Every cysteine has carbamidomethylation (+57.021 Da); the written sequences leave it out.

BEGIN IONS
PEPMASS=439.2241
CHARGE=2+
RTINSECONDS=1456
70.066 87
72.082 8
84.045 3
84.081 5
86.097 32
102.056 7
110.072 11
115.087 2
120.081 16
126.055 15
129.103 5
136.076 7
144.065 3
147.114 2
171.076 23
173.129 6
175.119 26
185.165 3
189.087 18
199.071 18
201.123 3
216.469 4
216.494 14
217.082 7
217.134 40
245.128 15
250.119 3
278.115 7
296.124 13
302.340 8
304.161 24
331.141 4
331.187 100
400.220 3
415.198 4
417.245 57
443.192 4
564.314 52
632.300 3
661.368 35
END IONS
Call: ESPFLER
Certainty: 0.99
Other contenders: none
PTMs: none
Molecular formula: C39H60N10O13
Calculated monoisotopic mass: 876.4341 Da
Error: -0.6 ppm
Intensity explained: 80%
Bond coverage: 5 of 6
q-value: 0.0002
Source protein: Heat shock protein HSP 90-alpha (QR46_2446, A0A132NU17)
Protein positions: 158-164
Order not fixed by the main ion series: E1-S2
Explained peaks:
ion	m/z
imm. P	70.066
imm. E-H2O	84.045
imm. L/I	86.097
a1	102.056
imm. F	120.081
y1	175.119
a2	189.087
b2-H2O	199.071
b2	217.082
PF-CO internal	217.134
PF internal	245.128
b3-H2O	296.124
y2	304.161
y5^2	331.187
y3-NH3	400.220
y3	417.245
b4-H2O	443.192
y4	564.314
y5	661.368

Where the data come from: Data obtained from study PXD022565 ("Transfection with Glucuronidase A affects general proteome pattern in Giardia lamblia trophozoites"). In terms of species, the sample is from Giardia duodenalis assemblage B. Recorded for this sample: strain: WBC6; material: trophozoites; genotype: wild type (untransfected); medium: modified TYI-S-33. The protease used was trypsin. MS instrument: Q Exactive HF | fragmentation: HCD.